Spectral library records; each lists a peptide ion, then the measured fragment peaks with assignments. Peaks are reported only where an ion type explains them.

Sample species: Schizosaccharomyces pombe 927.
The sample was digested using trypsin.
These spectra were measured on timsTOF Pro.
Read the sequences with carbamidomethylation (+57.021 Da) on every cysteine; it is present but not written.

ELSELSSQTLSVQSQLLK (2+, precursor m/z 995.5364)
Mz 330.16 Int 16 b_3;
Mz 441.20 Int 26 b_4-H2O;
Mz 459.21 Int 29 b_4;
Mz 572.29 Int 72 b_5;
Mz 588.37 Int 53 y_5;
Mz 641.31 Int 59 b_6-H2O;
Mz 659.33 Int 16 b_6;
Mz 716.43 Int 59 y_6;
Mz 728.34 Int 17 b_7-H2O;
Mz 856.40 Int 44 b_8-H2O;
Mz 884.51 Int 14 y_8-H2O;
Mz 902.53 Int 23 y_8;
Mz 1015.61 Int 18 y_9;
Mz 1116.66 Int 26 y_10;
Mz 1990.06 Int 100 precursor
Reliability: very strong, 99%

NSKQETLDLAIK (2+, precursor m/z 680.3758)
Mz 313.15 Int 4 b_3-NH3;
Mz 331.24 Int 6 y_3;
Mz 386.20 Int 4 KQE internal;
Mz 440.22 Int 3 b_4-H2O;
Mz 444.32 Int 25 y_4;
Mz 458.23 Int 3 b_4;
Mz 506.76 Int 3 b_9-NH3++;
Mz 559.34 Int 4 y_5;
Mz 570.24 Int 6 b_5-NH3;
Mz 579.84 Int 8 y_10++;
Mz 587.27 Int 7 b_5;
Mz 623.36 Int 4 y_11++;
Mz 672.42 Int 3 y_6;
Mz 773.48 Int 10 y_7;
Mz 902.52 Int 18 y_8;
Mz 916.42 Int 6 b_8;
Mz 1011.51 Int 3 b_9-H2O;
Mz 1030.59 Int 24 y_9;
Mz 1100.56 Int 5 b_10;
Mz 1228.69 Int 9 y_11-NH3;
Mz 1359.75 Int 100 precursor
Reliability: very strong, 99%

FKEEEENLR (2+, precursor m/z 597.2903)
Mz 276.17 Int 7 b_2;
Mz 386.18 Int 7 y_6-H2O++;
Mz 405.22 Int 5 b_3;
Mz 523.75 Int 25 y_8++;
Mz 531.28 Int 7 y_4;
Mz 534.26 Int 5 b_4;
Mz 588.30 Int 7 precursor-H2O++;
Mz 645.28 Int 11 b_5-H2O;
Mz 660.34 Int 33 y_5;
Mz 789.38 Int 43 y_6;
Mz 900.41 Int 13 y_7-H2O;
Mz 918.42 Int 100 y_7;
Mz 1028.53 Int 7 y_8-H2O;
Mz 1046.53 Int 4 y_8
Reliability: very strong, 99%

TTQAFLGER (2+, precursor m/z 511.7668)
Mz 343.17 Int 5 y_3-H2O;
Mz 344.16 Int 12 y_3-NH3;
Mz 361.18 Int 28 y_3;
Mz 447.22 Int 3 FLGE internal;
Mz 457.24 Int 9 y_4-NH3;
Mz 474.27 Int 48 y_4;
Mz 503.26 Int 3 precursor-NH3++;
Mz 621.33 Int 68 y_5;
Mz 674.37 Int 3 y_6-H2O;
Mz 675.34 Int 7 y_6-NH3;
Mz 692.37 Int 100 y_6;
Mz 802.42 Int 13 y_7-H2O;
Mz 803.40 Int 20 y_7-NH3;
Mz 820.43 Int 97 y_7;
Mz 921.48 Int 3 y_8
Reliability: very strong, 99%